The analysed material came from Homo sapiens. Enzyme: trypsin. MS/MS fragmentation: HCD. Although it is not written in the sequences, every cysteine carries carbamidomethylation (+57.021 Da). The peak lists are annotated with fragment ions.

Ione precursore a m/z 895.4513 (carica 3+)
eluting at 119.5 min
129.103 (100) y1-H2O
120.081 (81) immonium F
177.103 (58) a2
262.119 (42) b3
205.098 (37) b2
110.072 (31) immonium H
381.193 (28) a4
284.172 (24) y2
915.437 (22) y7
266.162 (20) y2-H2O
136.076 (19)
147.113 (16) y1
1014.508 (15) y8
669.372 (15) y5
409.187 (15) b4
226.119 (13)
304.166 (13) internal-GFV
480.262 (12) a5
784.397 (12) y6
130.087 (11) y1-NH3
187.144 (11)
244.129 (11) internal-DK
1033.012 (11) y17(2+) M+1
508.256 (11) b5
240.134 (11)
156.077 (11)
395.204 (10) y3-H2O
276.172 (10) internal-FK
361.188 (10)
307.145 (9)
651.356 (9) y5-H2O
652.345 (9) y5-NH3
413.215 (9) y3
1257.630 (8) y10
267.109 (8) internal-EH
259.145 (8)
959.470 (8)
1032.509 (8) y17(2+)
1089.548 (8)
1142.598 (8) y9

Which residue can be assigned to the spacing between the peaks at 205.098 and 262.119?
For a gap of 57.021, the match is glycine (G), with residue mass 57.021.

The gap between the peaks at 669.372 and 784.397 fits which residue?
Spacing 115.025 -> aspartate (D), residue mass 115.027.

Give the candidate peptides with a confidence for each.
GFGFVLFKESESVDKVMDQKEHK [0.99]

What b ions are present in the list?
b2, b3, b4 and b5.

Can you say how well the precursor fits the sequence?
m/z (calc) = 895.4511; error = +0.2 ppm.